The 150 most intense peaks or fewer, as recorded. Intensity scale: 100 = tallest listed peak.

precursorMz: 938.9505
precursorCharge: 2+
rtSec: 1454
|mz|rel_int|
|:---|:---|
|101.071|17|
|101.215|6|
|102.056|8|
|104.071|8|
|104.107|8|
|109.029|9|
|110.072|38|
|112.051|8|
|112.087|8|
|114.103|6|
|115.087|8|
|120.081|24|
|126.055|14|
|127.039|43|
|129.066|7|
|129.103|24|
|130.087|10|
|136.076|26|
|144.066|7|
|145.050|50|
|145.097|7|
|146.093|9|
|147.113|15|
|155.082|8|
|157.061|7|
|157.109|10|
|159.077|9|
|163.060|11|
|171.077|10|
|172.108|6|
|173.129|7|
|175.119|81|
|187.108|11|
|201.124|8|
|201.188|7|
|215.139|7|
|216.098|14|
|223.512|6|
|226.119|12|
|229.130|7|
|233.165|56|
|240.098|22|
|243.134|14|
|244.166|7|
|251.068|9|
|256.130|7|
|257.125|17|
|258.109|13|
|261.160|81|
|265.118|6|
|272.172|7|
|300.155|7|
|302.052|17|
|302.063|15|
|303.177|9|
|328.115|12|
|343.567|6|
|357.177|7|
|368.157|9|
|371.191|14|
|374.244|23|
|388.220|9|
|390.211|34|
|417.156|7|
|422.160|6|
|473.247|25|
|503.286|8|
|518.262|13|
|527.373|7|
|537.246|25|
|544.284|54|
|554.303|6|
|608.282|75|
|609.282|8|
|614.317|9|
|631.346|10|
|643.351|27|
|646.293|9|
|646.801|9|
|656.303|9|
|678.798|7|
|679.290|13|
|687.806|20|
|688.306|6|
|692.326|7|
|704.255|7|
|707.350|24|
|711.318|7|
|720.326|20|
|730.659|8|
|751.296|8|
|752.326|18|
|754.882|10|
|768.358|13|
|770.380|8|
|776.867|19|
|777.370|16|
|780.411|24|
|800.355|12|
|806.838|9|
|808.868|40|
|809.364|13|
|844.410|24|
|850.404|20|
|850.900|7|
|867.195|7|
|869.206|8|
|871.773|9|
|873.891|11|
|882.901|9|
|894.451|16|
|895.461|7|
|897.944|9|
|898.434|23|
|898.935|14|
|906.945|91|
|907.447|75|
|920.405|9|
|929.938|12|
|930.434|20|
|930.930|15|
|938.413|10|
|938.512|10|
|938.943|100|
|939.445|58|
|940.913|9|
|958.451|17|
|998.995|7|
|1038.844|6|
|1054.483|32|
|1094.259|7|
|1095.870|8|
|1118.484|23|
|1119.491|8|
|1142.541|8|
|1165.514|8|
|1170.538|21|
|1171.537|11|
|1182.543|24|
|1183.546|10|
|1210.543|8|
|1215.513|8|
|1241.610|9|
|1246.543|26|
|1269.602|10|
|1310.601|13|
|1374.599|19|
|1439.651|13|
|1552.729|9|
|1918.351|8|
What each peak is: precursor^2 (938.943); precursor-64^2 (906.945); y1 (175.119); b2 (261.160); y5 (608.282); precursor-64^2 iso1 (907.447); precursor^2 iso1 (939.445); a2 (233.165); y5-64 (544.284); y13^2 (808.868); imm(H) (110.072); y3 (390.211); y9-64 (1054.483); y6-64 (643.351); y10 (1246.543); y4-64 (473.247); y4 (537.246); y6 (707.350); y10-64 (1182.543); y7 (844.410); y7-64 (780.411); imm(F) (120.081); b3 (374.244); y9 (1118.484); b9 (1170.538); precursor-17^2 (930.434); y11^2 (687.806); y12-64^2 (720.326); y13-64^2 (776.867); y11 (1374.599); y12^2 (752.326); internal-QQ (257.125); y8 (958.451); imm(Q) (101.071); y8-64 (894.451); y13-64^2 iso1 (777.370); precursor-17^2 iso1 (930.930); internal-LQ(+0.98) (243.134); internal-SQ (216.098); internal-LQ(+0.98)Q (371.191); internal-FLQ(+0.98)Q (518.262); y13^2 iso1 (809.364); y11-17^2 (679.290); internal-Q(+0.98)Q (258.109); y11-64 (1310.601); y12-64 (1439.651); y13-17^2 (800.355); precursor-18^2 (929.938); y14-17^2 (873.891); b9 iso1 (1171.537); b5 (631.346); y10-64 iso1 (1183.546); y1-18 (157.109); b10 (1269.602); b5-17 (614.317); a10 (1241.610); y2 (303.177); y13-64 (1552.729); b4 (503.286); a9 (1142.541); y5 iso1 (609.282); y9 iso1 (1119.491); imm(R-17) (112.087); internal-QQC(+57.02) (417.156); internal-LQ(+0.98)-28 (215.139); y11-18^2 (678.798); y8-64 iso1 (895.461); internal-QQ-28 (229.130); y11^2 iso1 (688.306)
Match: IFLQ(+0.98)QQC(+57.02)NHVAM(+15.99)SQR
Reliability: 0.99
Runners-up: none close
Molecular formula: C78H125N25O25S2; Precursor error: +7.7 ppm; Matched intensity: 66%; Backbone bonds with an ion: 13 of 14; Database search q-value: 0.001; Source protein: Low-molecular-weight glutenin subunit LMW-H6-5-2 (F6M7E1); Taxon: Triticum aestivum; Neutral mass: 1875.886 Da; Order taken from the database: I1-F2

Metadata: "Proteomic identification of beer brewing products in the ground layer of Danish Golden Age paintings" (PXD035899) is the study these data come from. The sample: material: painting ground layer (canvas). The protease used was trypsin. Fragmentation by HCD; spectra measured on Q Exactive HF.